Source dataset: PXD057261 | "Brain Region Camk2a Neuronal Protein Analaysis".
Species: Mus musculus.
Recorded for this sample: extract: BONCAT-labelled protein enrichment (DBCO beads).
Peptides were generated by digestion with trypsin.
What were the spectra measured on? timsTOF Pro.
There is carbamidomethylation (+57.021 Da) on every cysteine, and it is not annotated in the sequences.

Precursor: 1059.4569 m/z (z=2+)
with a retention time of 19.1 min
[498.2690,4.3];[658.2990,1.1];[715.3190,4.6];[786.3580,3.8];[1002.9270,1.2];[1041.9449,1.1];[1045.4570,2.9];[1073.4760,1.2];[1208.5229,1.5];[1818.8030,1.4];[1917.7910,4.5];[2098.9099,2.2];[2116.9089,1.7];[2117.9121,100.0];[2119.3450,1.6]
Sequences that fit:
#1 ISTLGDCYYCVAGCPEPR, 0.90
PTMs: only the fixed ones; Chemical formula: C89H136N24O30S3; Calculated monoisotopic mass: 2116.9016 Da; Matched intensity: 94%; Protein's organism: Mus musculus; Precursor neutral mass: 2116.899 Da; Residues whose order the peaks leave open: T3-Y8, C10-V11, P15-R18
Peak identities: {"y4+": 498.27, "y5+": 658.30, "y6+": 715.32, "y7+": 786.36, "y9+": 1045.46, "y10+": 1208.52, "y16+": 1917.79, "y17++": 1002.93, "b9+": 1073.48, "precursor+": 2117.91}